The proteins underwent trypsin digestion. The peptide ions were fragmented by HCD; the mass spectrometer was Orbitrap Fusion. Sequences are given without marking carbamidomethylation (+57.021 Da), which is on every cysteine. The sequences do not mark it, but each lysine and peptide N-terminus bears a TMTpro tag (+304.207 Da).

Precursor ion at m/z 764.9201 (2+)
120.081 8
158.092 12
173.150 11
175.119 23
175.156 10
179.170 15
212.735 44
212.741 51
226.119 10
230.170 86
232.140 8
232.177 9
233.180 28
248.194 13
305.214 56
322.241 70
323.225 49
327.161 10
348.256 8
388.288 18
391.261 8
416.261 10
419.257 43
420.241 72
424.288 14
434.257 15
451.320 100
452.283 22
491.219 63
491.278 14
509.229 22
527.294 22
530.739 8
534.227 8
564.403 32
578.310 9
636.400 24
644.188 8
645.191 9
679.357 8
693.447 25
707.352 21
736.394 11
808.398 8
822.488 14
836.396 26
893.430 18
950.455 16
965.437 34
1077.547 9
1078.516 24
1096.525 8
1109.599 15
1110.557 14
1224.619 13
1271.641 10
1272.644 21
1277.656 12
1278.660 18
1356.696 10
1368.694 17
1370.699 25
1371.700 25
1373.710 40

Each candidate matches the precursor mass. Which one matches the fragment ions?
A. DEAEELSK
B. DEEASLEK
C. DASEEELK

The answer is DASEEELK, option C. Matching the b and y ions to the spectrum gives 4 for A, 6 for B and 12 for C.

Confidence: 99%
Ion assignments:
- tag ion, 305.214
- b(1), 420.241
- y(1), 451.320
- b(2), 491.278
- y(2), 564.403
- b(3), 578.310
- a(4), 679.357
- y(3), 693.447
- b(4), 707.352
- a(5), 808.398
- y(4), 822.488
- b(5), 836.396
- b(6), 965.437
- b(7), 1078.516
- y(7), 1109.599